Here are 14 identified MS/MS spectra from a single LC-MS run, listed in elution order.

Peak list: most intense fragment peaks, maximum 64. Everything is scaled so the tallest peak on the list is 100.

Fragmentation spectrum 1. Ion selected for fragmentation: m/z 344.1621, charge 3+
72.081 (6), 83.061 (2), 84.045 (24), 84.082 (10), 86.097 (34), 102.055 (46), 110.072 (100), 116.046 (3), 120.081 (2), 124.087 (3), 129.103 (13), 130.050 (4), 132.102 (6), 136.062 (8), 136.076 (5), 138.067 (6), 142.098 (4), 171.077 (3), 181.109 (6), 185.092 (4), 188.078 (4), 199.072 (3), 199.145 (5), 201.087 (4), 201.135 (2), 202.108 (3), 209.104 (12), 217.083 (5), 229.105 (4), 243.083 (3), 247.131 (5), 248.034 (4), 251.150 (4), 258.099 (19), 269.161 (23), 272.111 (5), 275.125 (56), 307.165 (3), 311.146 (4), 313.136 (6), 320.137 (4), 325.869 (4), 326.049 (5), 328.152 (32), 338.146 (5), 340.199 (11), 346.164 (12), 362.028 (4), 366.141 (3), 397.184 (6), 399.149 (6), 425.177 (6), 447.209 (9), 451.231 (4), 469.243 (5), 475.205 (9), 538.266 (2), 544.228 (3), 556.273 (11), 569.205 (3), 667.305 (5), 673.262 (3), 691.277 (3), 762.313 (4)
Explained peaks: [(132.102, "y1"), (269.161, "y2"), (340.199, "y3"), (469.243, "y4"), (556.273, "y5"), (447.209, "y8(2+)"), (275.125, "b2"), (138.067, "b2(2+)"), (346.164, "b3"), (475.205, "b4"), (691.277, "b6"), (762.313, "b7"), (251.150, "y2-H2O"), (451.231, "y4-H2O"), (538.266, "y5-H2O"), (667.305, "y6-H2O"), (328.152, "b3-H2O"), (544.228, "b5-H2O"), (673.262, "b6-H2O"), (247.131, "a2"), (181.109, "HA-CO internal"), (199.072, "ES-H2O internal"), (201.087, "AE internal"), (209.104, "HA internal"), (217.083, "ES internal"), (320.137, "HAE-H2O internal"), (338.146, "HAE internal"), (425.177, "HAES internal"), (84.045, "imm(E-H2O)"), (86.097, "imm(L/I)"), (102.055, "imm(E)"), (110.072, "imm(H)")]
Assignment: HHAESEAHL [99%]
Mods: none
Backbone bonds with an ion: 8 of 8

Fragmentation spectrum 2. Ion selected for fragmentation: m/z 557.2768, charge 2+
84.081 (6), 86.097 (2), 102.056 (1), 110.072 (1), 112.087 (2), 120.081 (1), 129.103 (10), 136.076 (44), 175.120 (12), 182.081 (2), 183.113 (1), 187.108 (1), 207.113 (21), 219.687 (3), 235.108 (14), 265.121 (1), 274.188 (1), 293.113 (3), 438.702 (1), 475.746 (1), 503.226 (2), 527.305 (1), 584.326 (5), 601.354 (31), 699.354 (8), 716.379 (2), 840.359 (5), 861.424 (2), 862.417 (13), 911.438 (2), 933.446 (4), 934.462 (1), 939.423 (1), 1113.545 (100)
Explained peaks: [(175.120, "y1"), (274.188, "y2"), (601.354, "y5"), (716.379, "y6"), (475.746, "y8(2+)"), (235.108, "b2"), (840.359, "b7"), (939.423, "b8"), (527.305, "y4-NH3"), (584.326, "y5-NH3"), (699.354, "y6-NH3"), (861.424, "y7-H2O"), (862.417, "y7-NH3"), (933.446, "y8-NH3"), (207.113, "a2"), (911.438, "a8"), (1113.545, "prec"), (112.087, "imm(R-NH3)"), (136.076, "imm(Y)")]
Assignment: YAYDGNRVR [99%]
Mods: none
Backbone bonds with an ion: 6 of 8

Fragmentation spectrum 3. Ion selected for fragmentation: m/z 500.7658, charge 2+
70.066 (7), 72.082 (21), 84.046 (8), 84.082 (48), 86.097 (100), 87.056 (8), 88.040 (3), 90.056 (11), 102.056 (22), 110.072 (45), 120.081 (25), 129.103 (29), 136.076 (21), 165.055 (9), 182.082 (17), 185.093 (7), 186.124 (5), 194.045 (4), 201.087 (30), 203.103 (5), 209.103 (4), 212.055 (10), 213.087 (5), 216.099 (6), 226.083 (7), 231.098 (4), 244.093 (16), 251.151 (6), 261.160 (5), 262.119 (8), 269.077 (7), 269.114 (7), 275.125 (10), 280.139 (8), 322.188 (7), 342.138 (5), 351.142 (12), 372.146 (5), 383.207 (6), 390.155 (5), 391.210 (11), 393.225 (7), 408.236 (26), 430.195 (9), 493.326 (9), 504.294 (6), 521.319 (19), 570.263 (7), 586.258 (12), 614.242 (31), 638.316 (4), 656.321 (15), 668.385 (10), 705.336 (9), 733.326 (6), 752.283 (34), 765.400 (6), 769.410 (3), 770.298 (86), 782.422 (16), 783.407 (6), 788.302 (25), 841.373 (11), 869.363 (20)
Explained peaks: [(90.056, "y1"), (408.236, "b4"), (521.319, "b5"), (261.160, "b5(2+)"), (668.385, "b6"), (782.422, "b7"), (201.087, "y2-H2O"), (391.210, "b4-NH3"), (504.294, "b5-NH3"), (765.400, "b7-NH3"), (383.207, "b7-NH3(2+)"), (493.326, "a5"), (280.139, "AAH internal"), (322.188, "AHI internal"), (393.225, "AAHI internal"), (84.046, "imm(E-H2O)"), (84.082, "imm(K-NH3)"), (86.097, "imm(L/I)"), (87.056, "imm(N)"), (102.056, "imm(E)"), (110.072, "imm(H)"), (120.081, "imm(F)")]
Assignment: KAAHIFNEA [99%]
Mods: none
Backbone bonds with an ion: 5 of 8

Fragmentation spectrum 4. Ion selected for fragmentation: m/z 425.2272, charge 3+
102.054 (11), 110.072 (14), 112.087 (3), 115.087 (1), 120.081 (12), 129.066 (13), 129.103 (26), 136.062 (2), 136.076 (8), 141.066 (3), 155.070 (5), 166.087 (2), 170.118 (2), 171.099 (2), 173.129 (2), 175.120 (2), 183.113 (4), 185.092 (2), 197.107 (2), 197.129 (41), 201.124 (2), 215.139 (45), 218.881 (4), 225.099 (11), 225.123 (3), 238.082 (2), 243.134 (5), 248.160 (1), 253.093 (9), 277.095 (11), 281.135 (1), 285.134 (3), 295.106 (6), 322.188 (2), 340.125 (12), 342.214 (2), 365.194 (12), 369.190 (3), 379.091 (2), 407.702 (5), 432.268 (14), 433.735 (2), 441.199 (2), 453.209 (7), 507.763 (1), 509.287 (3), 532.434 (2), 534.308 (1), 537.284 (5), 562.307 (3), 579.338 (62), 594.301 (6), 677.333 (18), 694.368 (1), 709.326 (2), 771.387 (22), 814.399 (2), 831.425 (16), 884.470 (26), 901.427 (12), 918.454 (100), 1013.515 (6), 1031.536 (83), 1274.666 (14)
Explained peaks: [(166.087, "y1"), (322.188, "y2"), (579.338, "y4"), (694.368, "y5"), (831.425, "y6"), (918.454, "y7"), (1031.536, "y8"), (243.134, "b2"), (814.399, "y6-NH3"), (407.702, "y6-NH3(2+)"), (901.427, "y7-NH3"), (507.763, "y8-NH3(2+)"), (225.123, "b2-H2O"), (677.333, "b6-H2O"), (102.054, "a1"), (215.139, "a2"), (173.129, "IS-CO internal"), (183.113, "IS-H2O internal"), (201.124, "IS internal"), (225.099, "SH internal"), (253.093, "HD internal"), (340.125, "SHD internal"), (453.209, "ISHD internal"), (110.072, "imm(H)"), (112.087, "imm(R-NH3)"), (120.081, "imm(F)")]
Assignment: EIISHDTRRF [99%]
Mods: none
Backbone bonds with an ion: 7 of 9

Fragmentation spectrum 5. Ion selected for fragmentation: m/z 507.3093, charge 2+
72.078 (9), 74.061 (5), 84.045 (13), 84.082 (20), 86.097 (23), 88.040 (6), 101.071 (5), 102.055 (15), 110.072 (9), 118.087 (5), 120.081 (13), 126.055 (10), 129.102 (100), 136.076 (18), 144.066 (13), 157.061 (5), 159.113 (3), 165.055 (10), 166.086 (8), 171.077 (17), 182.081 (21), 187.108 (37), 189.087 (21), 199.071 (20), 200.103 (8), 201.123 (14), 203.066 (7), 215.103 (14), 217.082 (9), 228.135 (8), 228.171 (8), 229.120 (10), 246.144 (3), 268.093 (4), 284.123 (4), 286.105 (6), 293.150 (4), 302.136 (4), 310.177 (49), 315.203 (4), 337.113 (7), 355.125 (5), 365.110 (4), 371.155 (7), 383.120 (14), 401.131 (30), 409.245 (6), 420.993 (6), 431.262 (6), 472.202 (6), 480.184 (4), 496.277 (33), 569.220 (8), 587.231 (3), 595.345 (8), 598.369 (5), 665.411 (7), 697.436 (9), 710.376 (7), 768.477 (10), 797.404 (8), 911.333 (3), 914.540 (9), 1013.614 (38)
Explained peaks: [(118.087, "y1"), (246.144, "y2"), (215.103, "b2"), (598.369, "b5"), (697.436, "b6"), (768.477, "b7"), (228.135, "y2-H2O"), (229.120, "y2-NH3"), (88.040, "a1"), (187.108, "a2"), (1013.614, "prec"), (84.045, "imm(Q-NH3)"), (84.082, "imm(K-NH3)"), (101.071, "imm(Q)")]
Assignment: DVVRKVAQV [90%]
Mods: none
Backbone bonds with an ion: 5 of 8

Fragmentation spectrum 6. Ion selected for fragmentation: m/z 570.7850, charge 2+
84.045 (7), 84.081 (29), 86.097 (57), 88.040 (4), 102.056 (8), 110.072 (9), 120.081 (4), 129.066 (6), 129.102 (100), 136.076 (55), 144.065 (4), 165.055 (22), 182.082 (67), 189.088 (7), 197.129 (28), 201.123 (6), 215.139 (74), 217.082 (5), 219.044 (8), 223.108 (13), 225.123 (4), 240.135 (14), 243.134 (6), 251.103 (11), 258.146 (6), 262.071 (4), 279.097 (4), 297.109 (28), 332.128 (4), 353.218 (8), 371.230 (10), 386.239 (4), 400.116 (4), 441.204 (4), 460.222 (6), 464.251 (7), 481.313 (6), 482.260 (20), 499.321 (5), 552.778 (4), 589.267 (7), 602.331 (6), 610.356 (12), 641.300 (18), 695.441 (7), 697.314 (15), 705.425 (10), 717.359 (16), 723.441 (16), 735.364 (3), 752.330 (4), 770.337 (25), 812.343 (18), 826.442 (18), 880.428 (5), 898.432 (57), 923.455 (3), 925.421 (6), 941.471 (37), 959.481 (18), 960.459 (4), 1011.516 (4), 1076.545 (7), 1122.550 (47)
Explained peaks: [(182.082, "y1"), (297.109, "y2"), (400.116, "y3"), (641.300, "y5"), (770.337, "y6"), (898.432, "y7"), (1011.516, "y8"), (243.134, "b2"), (371.230, "b3"), (959.481, "b8"), (279.097, "y2-H2O"), (752.330, "y6-H2O"), (880.428, "y7-H2O"), (441.204, "y7-NH3(2+)"), (225.123, "b2-H2O"), (353.218, "b3-H2O"), (482.260, "b4-H2O"), (610.356, "b5-H2O"), (723.441, "b6-H2O"), (826.442, "b7-H2O"), (941.471, "b8-H2O"), (102.056, "a1"), (215.139, "a2"), (219.044, "CD internal"), (240.135, "KE-H2O internal"), (258.146, "KE internal"), (332.128, "ICD internal"), (386.239, "KEK internal"), (460.222, "KICD internal"), (499.321, "IKEK internal"), (84.045, "imm(E-H2O)"), (84.081, "imm(K-NH3)"), (86.097, "imm(L/I)"), (88.040, "imm(D)"), (136.076, "imm(Y)")]
Assignment: EIKEKICDY [99%]
Mods: none
Backbone bonds with an ion: 7 of 8

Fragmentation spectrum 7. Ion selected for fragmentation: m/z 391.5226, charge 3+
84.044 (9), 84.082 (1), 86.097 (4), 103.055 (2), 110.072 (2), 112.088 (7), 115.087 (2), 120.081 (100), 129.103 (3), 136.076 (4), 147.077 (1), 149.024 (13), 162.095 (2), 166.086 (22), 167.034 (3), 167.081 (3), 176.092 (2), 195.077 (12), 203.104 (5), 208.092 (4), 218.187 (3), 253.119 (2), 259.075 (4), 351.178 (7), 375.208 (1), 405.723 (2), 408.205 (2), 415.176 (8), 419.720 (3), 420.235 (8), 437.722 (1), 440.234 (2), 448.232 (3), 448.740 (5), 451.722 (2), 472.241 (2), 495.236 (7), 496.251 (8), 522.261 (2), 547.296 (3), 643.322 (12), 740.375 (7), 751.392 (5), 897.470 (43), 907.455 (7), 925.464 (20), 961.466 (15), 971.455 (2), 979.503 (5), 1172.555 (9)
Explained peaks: [(166.086, "y1"), (253.119, "y2"), (496.251, "y4"), (643.322, "y5"), (740.375, "y6"), (448.740, "y7(2+)"), (522.261, "y8(2+)"), (259.075, "b2-H2O"), (415.176, "b3-H2O"), (208.092, "b3-H2O(2+)"), (408.205, "b6-H2O(2+)"), (451.722, "b7-H2O(2+)"), (495.236, "b8-H2O(2+)"), (1172.555, "prec"), (84.044, "imm(E-H2O)"), (112.088, "imm(R-NH3)"), (120.081, "imm(F)")]
Assignment: EM(ox)RPFRSSF [99%]
Mods: oxidation on M2
Backbone bonds with an ion: 7 of 8

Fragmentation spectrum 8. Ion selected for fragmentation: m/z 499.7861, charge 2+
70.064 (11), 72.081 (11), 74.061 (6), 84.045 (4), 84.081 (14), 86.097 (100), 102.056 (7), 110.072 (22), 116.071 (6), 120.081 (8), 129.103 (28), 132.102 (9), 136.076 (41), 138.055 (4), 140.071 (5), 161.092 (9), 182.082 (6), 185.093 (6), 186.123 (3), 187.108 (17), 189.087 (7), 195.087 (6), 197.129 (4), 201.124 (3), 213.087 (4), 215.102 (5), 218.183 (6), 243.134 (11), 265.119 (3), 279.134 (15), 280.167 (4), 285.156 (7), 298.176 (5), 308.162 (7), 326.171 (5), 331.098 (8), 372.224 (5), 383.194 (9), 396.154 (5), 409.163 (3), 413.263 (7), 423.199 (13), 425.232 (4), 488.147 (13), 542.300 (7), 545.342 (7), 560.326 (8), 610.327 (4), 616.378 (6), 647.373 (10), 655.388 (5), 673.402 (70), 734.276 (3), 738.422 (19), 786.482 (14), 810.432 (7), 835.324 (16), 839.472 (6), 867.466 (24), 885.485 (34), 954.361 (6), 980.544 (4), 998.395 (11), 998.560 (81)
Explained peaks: [(132.102, "y1"), (545.342, "y4"), (616.378, "y5"), (673.402, "y6"), (786.482, "y7"), (213.087, "b2"), (326.171, "b3"), (383.194, "b4"), (610.327, "b6"), (738.422, "b7"), (867.466, "b8"), (243.134, "y2-H2O"), (655.388, "y6-H2O"), (308.162, "b3-H2O"), (425.232, "b8-H2O(2+)"), (84.045, "a1"), (185.093, "a2"), (298.176, "a3"), (839.472, "a8"), (998.560, "prec"), (413.263, "GARK internal"), (74.061, "imm(T)"), (84.081, "imm(K-NH3)"), (86.097, "imm(L/I)"), (102.056, "imm(E)")]
Assignment: (pyro)-QTIGARKEL [99%]
Mods: cyclisation to pyroglutamate on the N-terminus
Backbone bonds with an ion: 7 of 8

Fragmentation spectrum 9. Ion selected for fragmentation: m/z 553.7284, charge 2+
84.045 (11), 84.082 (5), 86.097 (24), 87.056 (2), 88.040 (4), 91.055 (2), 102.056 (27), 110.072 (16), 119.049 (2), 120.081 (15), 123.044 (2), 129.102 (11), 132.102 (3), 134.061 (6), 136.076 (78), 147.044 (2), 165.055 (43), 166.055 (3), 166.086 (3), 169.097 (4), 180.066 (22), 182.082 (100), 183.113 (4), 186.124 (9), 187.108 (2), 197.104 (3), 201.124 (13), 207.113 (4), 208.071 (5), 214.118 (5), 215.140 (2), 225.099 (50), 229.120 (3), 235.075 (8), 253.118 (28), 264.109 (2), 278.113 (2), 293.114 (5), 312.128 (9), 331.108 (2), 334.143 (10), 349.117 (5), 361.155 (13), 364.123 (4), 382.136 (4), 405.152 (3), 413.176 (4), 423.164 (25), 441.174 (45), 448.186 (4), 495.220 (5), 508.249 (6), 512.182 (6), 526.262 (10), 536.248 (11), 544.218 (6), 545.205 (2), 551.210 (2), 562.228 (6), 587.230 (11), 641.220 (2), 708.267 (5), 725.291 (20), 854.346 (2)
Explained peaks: [(182.082, "y1"), (253.118, "y2"), (214.118, "b2"), (361.155, "b3"), (448.186, "b4"), (562.228, "b5"), (725.291, "b6"), (854.346, "b7"), (544.218, "b5-H2O"), (708.267, "b6-NH3"), (87.056, "a1"), (186.124, "a2"), (331.108, "M(ox)SN-H2O internal"), (334.143, "VM(ox)S internal"), (349.117, "M(ox)SN internal"), (512.182, "M(ox)SNY internal"), (84.045, "imm(E-H2O)"), (102.056, "imm(E)"), (136.076, "imm(Y)")]
Assignment: NVM(ox)SNYEAY [99%]
Mods: oxidation on M3
Backbone bonds with an ion: 7 of 8

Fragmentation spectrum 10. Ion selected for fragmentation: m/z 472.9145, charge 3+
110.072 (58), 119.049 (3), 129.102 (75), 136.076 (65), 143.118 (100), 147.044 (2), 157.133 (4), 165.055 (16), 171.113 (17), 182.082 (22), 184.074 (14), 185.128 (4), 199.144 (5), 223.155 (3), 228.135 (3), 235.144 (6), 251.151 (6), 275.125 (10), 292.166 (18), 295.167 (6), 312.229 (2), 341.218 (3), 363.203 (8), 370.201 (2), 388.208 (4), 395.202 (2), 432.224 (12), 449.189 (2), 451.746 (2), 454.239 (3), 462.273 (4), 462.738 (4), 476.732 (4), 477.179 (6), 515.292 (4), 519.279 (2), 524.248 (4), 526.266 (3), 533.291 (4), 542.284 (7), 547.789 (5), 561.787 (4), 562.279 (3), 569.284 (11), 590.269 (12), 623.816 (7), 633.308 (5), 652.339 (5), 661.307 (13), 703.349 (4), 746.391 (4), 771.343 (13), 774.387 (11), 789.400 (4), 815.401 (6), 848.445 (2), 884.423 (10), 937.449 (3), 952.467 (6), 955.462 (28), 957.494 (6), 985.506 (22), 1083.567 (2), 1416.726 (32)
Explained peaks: [(182.082, "y1"), (295.167, "y2"), (432.224, "y3"), (569.284, "y4"), (771.343, "y6"), (884.423, "y7"), (955.462, "y8"), (1083.567, "y9"), (542.284, "y9(2+)"), (623.816, "y10(2+)"), (171.113, "b2"), (462.273, "b4"), (848.445, "b8"), (985.506, "b9"), (561.787, "b10(2+)"), (937.449, "y8-H2O"), (143.118, "a2"), (1416.726, "prec"), (157.133, "AL-CO internal"), (185.128, "AL internal"), (223.155, "HI-CO internal"), (251.151, "HI internal"), (275.125, "HH internal"), (292.166, "YK internal"), (363.203, "YKA internal"), (388.208, "HHI internal"), (110.072, "imm(H)"), (136.076, "imm(Y)")]
Assignment: AVYKALSDHHIY [99%]
Mods: none
Backbone bonds with an ion: 9 of 11

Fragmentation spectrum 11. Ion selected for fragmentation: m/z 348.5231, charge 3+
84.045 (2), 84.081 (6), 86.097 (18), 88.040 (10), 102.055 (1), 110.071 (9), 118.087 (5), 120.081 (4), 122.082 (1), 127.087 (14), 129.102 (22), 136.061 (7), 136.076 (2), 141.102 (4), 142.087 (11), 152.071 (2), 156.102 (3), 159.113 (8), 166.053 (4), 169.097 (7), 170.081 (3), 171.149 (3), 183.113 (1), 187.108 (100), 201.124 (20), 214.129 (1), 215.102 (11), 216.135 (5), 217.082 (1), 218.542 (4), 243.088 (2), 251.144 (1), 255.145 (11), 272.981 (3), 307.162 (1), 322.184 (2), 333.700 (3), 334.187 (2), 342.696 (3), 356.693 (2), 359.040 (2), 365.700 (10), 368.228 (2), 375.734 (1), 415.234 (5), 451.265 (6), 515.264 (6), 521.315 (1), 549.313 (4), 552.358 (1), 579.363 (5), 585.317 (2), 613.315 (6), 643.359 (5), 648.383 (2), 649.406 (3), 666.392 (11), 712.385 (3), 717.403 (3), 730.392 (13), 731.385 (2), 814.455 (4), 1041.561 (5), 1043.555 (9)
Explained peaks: [(118.087, "y1"), (255.145, "y2"), (368.228, "y3"), (515.264, "y4"), (643.359, "y5"), (322.184, "y5(2+)"), (730.392, "y6"), (365.700, "y6(2+)"), (415.234, "y7(2+)"), (215.102, "b2"), (451.265, "y4-CH4SO"), (579.363, "y5-CH4SO"), (666.392, "y6-CH4SO"), (712.385, "y6-H2O"), (333.700, "y6-CH4SO(2+)"), (356.693, "y6-H2O(2+)"), (88.040, "a1"), (187.108, "a2"), (1043.555, "prec"), (216.135, "SK internal"), (84.081, "imm(K-NH3)"), (86.097, "imm(L/I)"), (110.071, "imm(H)")]
Assignment: DVVSKM(ox)LHV [99%]
Mods: oxidation on M6
Backbone bonds with an ion: 7 of 8

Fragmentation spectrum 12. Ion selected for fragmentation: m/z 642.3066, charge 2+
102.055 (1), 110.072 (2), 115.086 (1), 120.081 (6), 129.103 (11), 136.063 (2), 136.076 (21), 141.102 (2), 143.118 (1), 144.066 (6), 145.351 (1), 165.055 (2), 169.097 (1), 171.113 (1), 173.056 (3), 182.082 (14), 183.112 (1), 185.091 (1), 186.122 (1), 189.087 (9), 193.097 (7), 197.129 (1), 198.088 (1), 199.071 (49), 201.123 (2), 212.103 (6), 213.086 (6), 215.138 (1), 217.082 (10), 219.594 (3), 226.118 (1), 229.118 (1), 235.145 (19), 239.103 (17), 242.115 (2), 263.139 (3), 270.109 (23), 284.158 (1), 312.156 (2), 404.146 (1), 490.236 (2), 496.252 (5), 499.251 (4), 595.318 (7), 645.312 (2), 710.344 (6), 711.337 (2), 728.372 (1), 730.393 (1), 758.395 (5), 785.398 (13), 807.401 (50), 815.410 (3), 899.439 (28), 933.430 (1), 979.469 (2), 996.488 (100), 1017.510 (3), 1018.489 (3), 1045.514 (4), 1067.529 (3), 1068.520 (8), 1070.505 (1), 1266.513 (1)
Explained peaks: [(182.082, "y1"), (239.103, "y2"), (728.372, "y6"), (785.398, "y7"), (899.439, "y8"), (996.488, "y9"), (1067.529, "y10"), (217.082, "b2"), (1045.514, "b10"), (979.469, "y9-NH3"), (490.236, "y9-NH3(2+)"), (199.071, "b2-H2O"), (270.109, "b3-H2O"), (189.087, "a2"), (1017.510, "a10"), (141.102, "AP-CO internal"), (143.118, "GI-CO internal"), (169.097, "AP internal"), (171.113, "GI internal"), (212.103, "PN internal"), (645.312, "PNGRYG internal"), (136.076, "imm(Y)")]
Assignment: DTAPNGRYGIGY [99%]
Mods: none
Backbone bonds with an ion: 7 of 11

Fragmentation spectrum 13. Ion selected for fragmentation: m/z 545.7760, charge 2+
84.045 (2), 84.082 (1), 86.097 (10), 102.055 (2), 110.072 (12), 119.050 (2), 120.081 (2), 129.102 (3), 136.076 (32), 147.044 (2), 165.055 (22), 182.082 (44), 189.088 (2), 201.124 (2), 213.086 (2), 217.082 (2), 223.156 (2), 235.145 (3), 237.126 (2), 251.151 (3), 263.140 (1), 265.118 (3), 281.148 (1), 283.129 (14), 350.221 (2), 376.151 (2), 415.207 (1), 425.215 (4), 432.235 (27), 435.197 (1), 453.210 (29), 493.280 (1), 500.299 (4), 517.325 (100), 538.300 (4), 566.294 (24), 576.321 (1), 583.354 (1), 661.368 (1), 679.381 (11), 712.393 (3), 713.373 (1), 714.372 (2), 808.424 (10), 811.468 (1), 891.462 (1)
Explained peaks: [(182.082, "y1"), (283.129, "y2"), (217.082, "b2"), (453.210, "b4"), (566.294, "b5"), (679.381, "b6"), (808.424, "b7"), (265.118, "y2-H2O"), (435.197, "b4-H2O"), (661.368, "b6-H2O"), (891.462, "b8-H2O"), (189.088, "a2"), (425.215, "a4"), (538.300, "a5"), (201.124, "TV internal"), (223.156, "HI-CO internal"), (251.151, "HI internal"), (350.221, "VHI internal"), (493.280, "HILE internal"), (84.045, "imm(E-H2O)"), (86.097, "imm(L/I)"), (102.055, "imm(E)"), (110.072, "imm(H)"), (136.076, "imm(Y)")]
Assignment: DTVHILETY [99%]
Mods: none
Backbone bonds with an ion: 6 of 8

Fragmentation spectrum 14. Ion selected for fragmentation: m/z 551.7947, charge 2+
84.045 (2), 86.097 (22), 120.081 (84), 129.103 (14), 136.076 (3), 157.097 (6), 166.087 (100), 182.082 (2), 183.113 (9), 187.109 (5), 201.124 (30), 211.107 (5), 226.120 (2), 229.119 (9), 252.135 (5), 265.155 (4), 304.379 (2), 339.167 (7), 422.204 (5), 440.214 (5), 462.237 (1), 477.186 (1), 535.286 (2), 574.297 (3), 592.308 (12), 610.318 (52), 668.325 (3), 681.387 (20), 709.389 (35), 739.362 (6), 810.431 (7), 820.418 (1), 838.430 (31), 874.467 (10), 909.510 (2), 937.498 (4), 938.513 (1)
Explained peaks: [(166.087, "y1"), (265.155, "y2"), (874.467, "y8"), (229.119, "b2"), (668.325, "b6"), (739.362, "b7"), (838.430, "b8"), (937.498, "b9"), (211.107, "b2-H2O"), (535.286, "b5-H2O"), (820.418, "b8-H2O"), (201.124, "a2"), (810.431, "a8"), (909.510, "a9"), (440.214, "PIND internal"), (610.318, "PINDAV internal"), (84.045, "imm(E-H2O)"), (86.097, "imm(L/I)"), (120.081, "imm(F)")]
Assignment: EVPINDAVVF [90%]; or EVPNIDAVVF [5%]
Mods: none
Backbone bonds with an ion: 5 of 9

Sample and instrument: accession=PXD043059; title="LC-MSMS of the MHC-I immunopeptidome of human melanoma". The origin of the sample is Homo sapiens. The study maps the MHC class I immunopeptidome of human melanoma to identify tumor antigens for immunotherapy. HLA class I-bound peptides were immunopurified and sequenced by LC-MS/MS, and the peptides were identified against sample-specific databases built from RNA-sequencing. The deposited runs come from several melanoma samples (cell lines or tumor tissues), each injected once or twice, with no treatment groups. Experimental condition: extract: MHC class I immunoprecipitated peptides. The workflow contained no protease digestion step. Acquisition instrument: orbitrap.